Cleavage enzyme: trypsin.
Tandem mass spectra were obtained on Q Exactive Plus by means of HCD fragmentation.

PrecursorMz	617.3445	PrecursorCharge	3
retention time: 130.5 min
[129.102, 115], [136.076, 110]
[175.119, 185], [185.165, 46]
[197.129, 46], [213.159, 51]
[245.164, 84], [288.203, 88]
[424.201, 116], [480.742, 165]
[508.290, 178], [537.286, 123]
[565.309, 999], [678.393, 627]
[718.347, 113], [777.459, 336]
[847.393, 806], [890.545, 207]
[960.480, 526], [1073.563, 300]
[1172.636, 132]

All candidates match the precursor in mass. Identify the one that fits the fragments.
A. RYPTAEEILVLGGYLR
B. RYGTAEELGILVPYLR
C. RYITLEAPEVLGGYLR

Chosen: A (RYPTAEEILVLGGYLR).

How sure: 0.99
Labelled peaks: imm. Y = 136.076 | y(1) = 175.119 | LV-28 internal = 185.165 | LV internal = 213.159 | y(2) = 288.203 | b(7)^2 = 424.201 | b(8)^2 = 480.742 | y(4) = 508.290 | b(9)^2 = 537.286 | y(5) = 565.309 | y(6) = 678.393 | b(6) = 718.347 | y(7) = 777.459 | b(7) = 847.393 | y(8) = 890.545 | b(8) = 960.480 | b(9) = 1073.563 | b(10) = 1172.636